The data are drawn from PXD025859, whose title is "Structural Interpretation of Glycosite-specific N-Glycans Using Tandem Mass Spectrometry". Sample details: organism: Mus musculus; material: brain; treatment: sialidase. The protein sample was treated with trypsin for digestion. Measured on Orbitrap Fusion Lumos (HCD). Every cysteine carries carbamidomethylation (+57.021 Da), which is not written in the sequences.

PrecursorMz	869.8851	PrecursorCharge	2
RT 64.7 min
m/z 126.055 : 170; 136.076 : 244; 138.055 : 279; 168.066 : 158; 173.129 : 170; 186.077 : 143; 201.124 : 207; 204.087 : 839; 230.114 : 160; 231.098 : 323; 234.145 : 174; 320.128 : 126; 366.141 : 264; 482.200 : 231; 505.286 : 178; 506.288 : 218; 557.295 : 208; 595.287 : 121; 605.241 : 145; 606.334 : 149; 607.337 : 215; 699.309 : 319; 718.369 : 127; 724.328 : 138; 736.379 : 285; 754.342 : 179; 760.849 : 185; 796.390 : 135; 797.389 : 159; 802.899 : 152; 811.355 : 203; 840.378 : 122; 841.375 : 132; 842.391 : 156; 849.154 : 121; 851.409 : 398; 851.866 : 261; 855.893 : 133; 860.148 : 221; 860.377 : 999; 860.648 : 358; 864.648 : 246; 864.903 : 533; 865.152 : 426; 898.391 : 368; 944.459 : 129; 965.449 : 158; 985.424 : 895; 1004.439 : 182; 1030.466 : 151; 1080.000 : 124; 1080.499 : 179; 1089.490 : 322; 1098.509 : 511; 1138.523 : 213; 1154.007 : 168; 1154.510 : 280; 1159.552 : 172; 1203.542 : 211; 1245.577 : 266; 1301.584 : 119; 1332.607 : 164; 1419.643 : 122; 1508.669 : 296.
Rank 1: SMTSSFLSSSEIHNPD
Assignment confidence: 99%
Modified residues: none
Theoretical neutral mass: 1737.7516 Da
Explained intensity: 28%
Stretches of unproven order: S1-M2, H13-N14, P15-D16
Fragment assignments:
  231.098 y2
  320.128 b3
  482.200 y4
  595.287 y5
  724.328 y6
  754.342 b7
  760.849 y14^2
  811.355 y7
  841.375 b8
  898.391 y8
  985.424 y9
  1080.499 y10-H2O
  1098.509 y10
  1245.577 y11
  1332.607 y12
  1419.643 y13
  1508.669 b14